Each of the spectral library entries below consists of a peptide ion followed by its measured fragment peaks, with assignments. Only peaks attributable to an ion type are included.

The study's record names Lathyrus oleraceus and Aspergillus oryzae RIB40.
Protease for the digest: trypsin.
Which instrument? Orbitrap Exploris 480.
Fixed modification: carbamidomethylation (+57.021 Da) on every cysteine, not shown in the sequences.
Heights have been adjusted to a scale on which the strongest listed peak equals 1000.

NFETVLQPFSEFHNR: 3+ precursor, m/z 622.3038
[1033.486] 1000 y8; [234.124] 532 a2; [120.081] 328 imm(F); [517.246] 326 y8^2; [789.363] 220 y6
[573.274] 204 b5-H2O; [572.765] 202 y9-NH3^2; [262.119] 162 b2; [1161.548] 130 y9; [242.150] 130 internal LQ
[572.269] 124 y9-H2O^2; [201.123] 115 internal TV; [312.156] 114 internal ETV-H2O; [936.430] 94 y7; [330.166] 86 internal ETV
[391.162] 81 b3; [1274.632] 79 y10; [173.128] 77 internal TV-CO; [426.223] 66 y3; [474.198] 63 b4-H2O
[702.327] 61 y5; [245.093] 58 b2-NH3; [1016.461] 56 y8-NH3; [213.087] 53 internal ET-H2O; [1144.523] 50 y9-NH3
[289.164] 43 y2; [314.208] 40 internal TVL; [277.119] 36 internal FE; [231.098] 35 internal ET; [475.189] 33 b4-NH3
Conf.: 99%

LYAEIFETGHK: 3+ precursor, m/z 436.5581
[136.076] 1000 imm(Y); [718.355] 490 y6; [120.081] 443 imm(F); [831.447] 349 y7; [249.160] 323 a2
[571.281] 238 y5; [442.241] 212 y4; [553.277] 188 y5-H2O; [960.479] 171 y8; [147.113] 149 y1
[284.170] 139 y2; [130.086] 137 y1-NH3; [477.230] 124 b4; [129.102] 109 y1-H2O
Conf.: 99%

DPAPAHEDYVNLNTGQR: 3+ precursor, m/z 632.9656
[575.290] 1000 y5; [802.418] 856 y7; [213.087] 507 b2; [688.375] 491 y6; [185.092] 460 a2
[996.406] 421 b9; [461.246] 416 y4; [136.076] 358 imm(Y); [284.125] 347 b3; [785.397] 244 y7-NH3
[1096.473] 238 b10+i; [360.201] 218 y3; [558.266] 205 y5-NH3; [1095.477] 189 b10; [550.227] 169 internal PAHED
[175.119] 166 y1; [713.293] 149 internal PAHEDY; [833.348] 146 b8; [141.103] 130 internal PA-CO; [169.098] 122 internal PA
[798.882] 109 y14-NH3^2
Conf.: 99%